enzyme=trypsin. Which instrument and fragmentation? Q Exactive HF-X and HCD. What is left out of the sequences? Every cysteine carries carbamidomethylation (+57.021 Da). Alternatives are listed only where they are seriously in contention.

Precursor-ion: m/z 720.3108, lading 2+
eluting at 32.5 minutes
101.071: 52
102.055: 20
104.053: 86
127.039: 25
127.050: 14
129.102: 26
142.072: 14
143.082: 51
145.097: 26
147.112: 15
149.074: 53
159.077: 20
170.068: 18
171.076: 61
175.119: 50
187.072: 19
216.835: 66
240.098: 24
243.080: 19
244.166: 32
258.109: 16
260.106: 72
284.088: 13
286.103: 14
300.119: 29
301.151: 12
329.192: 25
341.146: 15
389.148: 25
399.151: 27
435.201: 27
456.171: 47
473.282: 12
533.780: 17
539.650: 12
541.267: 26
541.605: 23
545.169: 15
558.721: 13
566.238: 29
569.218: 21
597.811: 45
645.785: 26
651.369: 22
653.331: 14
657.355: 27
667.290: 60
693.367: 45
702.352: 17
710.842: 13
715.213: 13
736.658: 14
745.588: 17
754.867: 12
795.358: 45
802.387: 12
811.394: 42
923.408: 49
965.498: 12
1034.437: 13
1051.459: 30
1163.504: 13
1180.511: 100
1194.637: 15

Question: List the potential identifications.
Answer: MQEQQQTMMER
Confidence: confident

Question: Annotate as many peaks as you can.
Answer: 101.071 [immonium Q], 102.055 [immonium E], 104.053 [immonium M], 175.119 [y1], 243.080 [b2-NH3], 260.106 [b2], 389.148 [b3], 435.201 [y3], 566.238 [y4], 645.785 [y10-H2O++], 667.290 [y5], 795.358 [y6], 923.408 [y7], 1034.437 [y8-NH3], 1051.459 [y8], 1180.511 [y9]

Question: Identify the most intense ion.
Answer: m/z 1180.511 is assigned as y9, that is, the last 9 residues (EQQQTMMER), charge 1+.

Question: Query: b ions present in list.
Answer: b2 and b3.